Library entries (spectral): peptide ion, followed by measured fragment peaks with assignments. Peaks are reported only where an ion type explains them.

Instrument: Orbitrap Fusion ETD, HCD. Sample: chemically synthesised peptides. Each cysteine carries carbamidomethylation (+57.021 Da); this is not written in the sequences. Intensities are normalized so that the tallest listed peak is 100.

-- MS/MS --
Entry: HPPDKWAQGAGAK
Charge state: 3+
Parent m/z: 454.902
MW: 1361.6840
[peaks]
110.071;82 "H immonium",
129.102;29 "y1-H2O",
130.086;11 "y1-NH3",
147.113;15 "y1",
159.091;13 "W immonium",
218.149;4 "y2",
235.119;29 "b2",
275.171;8 "y3",
310.141;5 "int(PPD)",
341.181;6 "int(PDK)",
381.191;4 "b6 2+",
403.230;20 "y5",
409.216;34 "y12 3+",
438.235;11 "int(PPDK)",
447.202;4 "b4",
448.897;14 "precursor-H2O 3+",
458.753;6 "y9 2+",
514.259;12 "y6-NH3",
527.261;4 "int(PDKW)",
531.287;13 "y6",
555.784;4 "y11-H2O 2+",
556.281;5 "y11-NH3 2+",
557.287;6 "b5-H2O",
564.794;39 "y11 2+",
575.291;4 "b5",
602.325;31 "y7",
604.319;5 "y12-H2O 2+",
604.809;6 "y12-NH3 2+",
613.321;100 "y12 2+",
695.345;4 "int(PPDKWA)",
788.404;15 "y8",
916.501;4 "y9",
1128.572;5 "y11"
How sure: confident, 99%

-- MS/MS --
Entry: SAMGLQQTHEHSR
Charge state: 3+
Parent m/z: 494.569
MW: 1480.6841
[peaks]
101.071;7 "Q immonium",
102.055;6 "E immonium",
104.053;36 "M immonium",
110.071;25 "H immonium",
131.082;64 "a2",
159.077;31 "b2",
175.119;28 "y1",
262.150;6 "y2",
399.209;17 "y3",
441.879;13 "y11 3+",
488.899;13 "precursor-NH3 3+",
502.737;16 "y8-H2O 2+",
503.229;39 "y8-NH3 2+",
511.740;14 "y8 2+",
512.250;17 "y8 2+ iso1",
528.255;13 "y4",
568.285;20 "y9 2+",
587.788;7 "y10-H2O 2+",
596.794;100 "y10 2+",
653.810;15 "y11-NH3 2+",
662.315;79 "y11 2+",
665.320;15 "y5",
697.833;6 "y12 2+",
698.332;7 "b7-H2O",
766.361;18 "y6",
767.376;6 "y6 iso1",
877.393;5 "y7-NH3",
894.412;14 "y7",
1022.476;7 "y8"
How sure: confident, 99%

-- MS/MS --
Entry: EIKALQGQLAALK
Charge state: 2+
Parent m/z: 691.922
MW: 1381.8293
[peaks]
129.102;95 "y1-H2O",
130.086;10 "y1-NH3",
147.113;26 "y1",
215.139;29 "a2",
242.150;5 "int(LQ)",
242.186;6 "y2-H2O",
243.135;5 "b2",
260.197;17 "y2",
331.234;17 "y3",
371.233;7 "b3",
402.271;13 "y4",
424.256;30 "b4-H2O",
442.266;24 "b4",
515.355;8 "y5",
537.339;10 "b5-H2O",
555.350;10 "b5",
570.859;88 "y11 2+",
627.399;18 "y12 2+",
682.919;100 "precursor-H2O 2+",
700.435;42 "y7",
811.469;17 "y8-NH3",
828.495;37 "y8",
941.578;51 "y9",
1012.615;61 "y10",
1105.630;6 "b11-H2O",
1123.648;9 "b11",
1140.708;17 "y11"
How sure: confident, 99%